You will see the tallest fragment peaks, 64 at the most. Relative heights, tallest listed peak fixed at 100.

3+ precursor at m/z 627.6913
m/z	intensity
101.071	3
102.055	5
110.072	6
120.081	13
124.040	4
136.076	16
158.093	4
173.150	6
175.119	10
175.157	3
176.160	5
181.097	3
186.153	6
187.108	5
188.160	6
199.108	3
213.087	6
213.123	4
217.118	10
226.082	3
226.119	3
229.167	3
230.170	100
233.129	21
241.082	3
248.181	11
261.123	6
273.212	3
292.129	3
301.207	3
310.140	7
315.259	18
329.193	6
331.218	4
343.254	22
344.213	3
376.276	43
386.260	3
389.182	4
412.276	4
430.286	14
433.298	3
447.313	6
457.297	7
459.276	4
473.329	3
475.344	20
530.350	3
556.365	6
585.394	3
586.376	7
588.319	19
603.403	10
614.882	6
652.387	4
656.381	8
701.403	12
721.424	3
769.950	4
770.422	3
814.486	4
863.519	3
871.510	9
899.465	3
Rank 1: (+229.16)-TQELLGM(+15.99)PYQVK(+229.16)
Assignment confidence: very high, 99%
Chemical formula: C79[13C]8H143N17[15N]2O24S; Intensity explained: 48%; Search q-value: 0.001; From protein: Protein translocase subunit SecA (secA, Q4G377); Position in protein: 755-766; Taxon: Emiliania huxleyi; Observed mass: 1880.052 Da; Order taken from the database: P8-Y9
Ions assigned: 376.276: y1, 475.344: y2, 603.403: y3, 863.519: y5, 331.218: b1, 459.276: b2, 588.319: b3, 701.403: b4, 814.486: b5, 871.510: b6, 585.394: y3-H2O, 586.376: y3-NH3, 389.182: internal PYQ, 101.071: imm. Q, 102.055: imm. E, 136.076: imm. Y, 230.170: intact tag

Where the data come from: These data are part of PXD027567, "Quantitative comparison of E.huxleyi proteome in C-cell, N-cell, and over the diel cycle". The sample was sourced from Emiliania huxleyi. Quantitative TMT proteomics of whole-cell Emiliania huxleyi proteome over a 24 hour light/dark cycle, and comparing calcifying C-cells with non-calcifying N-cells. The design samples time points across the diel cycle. Protease used: trypsin. Fragmentation was carried out by HCD, with Q Exactive HF as the instrument.